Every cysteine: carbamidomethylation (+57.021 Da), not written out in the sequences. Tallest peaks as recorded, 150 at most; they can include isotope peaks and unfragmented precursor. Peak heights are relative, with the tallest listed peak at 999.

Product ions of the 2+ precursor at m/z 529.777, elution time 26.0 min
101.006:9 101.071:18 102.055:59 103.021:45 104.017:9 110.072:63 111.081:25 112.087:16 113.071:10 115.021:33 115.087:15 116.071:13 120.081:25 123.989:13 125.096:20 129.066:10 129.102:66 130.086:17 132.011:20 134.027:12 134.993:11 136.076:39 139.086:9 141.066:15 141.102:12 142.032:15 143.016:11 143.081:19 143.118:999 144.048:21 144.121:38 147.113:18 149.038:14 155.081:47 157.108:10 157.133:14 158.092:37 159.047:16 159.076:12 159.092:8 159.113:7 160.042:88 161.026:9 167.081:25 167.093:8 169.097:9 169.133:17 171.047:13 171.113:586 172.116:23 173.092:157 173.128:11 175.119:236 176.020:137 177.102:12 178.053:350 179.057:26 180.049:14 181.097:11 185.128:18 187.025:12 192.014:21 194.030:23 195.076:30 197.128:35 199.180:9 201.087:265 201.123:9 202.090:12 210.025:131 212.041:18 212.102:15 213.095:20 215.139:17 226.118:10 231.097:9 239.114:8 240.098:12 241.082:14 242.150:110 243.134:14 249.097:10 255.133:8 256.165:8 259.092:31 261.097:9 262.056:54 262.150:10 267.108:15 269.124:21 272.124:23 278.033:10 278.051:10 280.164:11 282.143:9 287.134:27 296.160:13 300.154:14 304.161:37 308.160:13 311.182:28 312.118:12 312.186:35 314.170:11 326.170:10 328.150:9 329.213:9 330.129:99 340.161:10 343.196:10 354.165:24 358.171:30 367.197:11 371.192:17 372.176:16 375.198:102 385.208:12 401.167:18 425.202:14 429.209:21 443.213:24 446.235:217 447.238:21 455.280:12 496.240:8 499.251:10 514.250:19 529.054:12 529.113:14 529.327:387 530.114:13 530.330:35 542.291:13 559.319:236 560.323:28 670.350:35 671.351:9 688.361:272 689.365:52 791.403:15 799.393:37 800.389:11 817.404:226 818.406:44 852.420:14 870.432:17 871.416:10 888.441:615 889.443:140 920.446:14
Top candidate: AVAEELAAER (99%)
Mods: none | Share of listed intensity explained: 67% | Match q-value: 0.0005 | Precursor neutral mass: 1057.539 Da | Residues whose order the peaks leave open: A1-V2
Identified fragments:
175.119	y1
304.161	y2
375.198	y3
446.235	y4
559.319	y5
280.164	y5 2+
688.361	y6
817.404	y7
888.441	y8
171.113	b2
242.150	b3
371.192	b4
157.108	y1-H2O
158.092	y1-NH3
287.134	y2-NH3
358.171	y3-NH3
429.209	y4-NH3
542.291	y5-NH3
670.350	y6-H2O
799.393	y7-H2O
870.432	y8-H2O
871.416	y8-NH3
143.118	a2
343.196	a4
115.087	internal AA-CO
143.081	internal AA
157.133	internal LA-CO
173.092	internal AE-CO
185.128	internal LA
201.087	internal AE
215.139	internal EL-CO
231.097	internal EE-CO
241.082	internal EE-H2O
243.134	internal EL
256.165	internal LAA
259.092	internal EE
272.124	internal AAE
282.143	internal VAE-H2O
296.160	internal ELA-H2O
300.154	internal VAE
312.118	internal AEE-H2O
314.170	internal ELA
330.129	internal AEE
354.165	internal EEL-H2O
372.176	internal EEL
385.208	internal ELAA
443.213	internal AEEL
102.055	immonium E
112.087	immonium R-NH3
144.121	a2 M+1
172.116	b2 M+1
202.090	internal AE M+1
447.238	y4 M+1
560.323	y5 M+1
671.351	y6-H2O M+1
689.365	y6 M+1
800.389	y7-H2O M+1
818.406	y7 M+1
889.443	y8 M+1

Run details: This one is from Macrostomum lignano. Cleavage enzyme: trypsin. Recorded with HCD fragmentation (instrument: Q Exactive).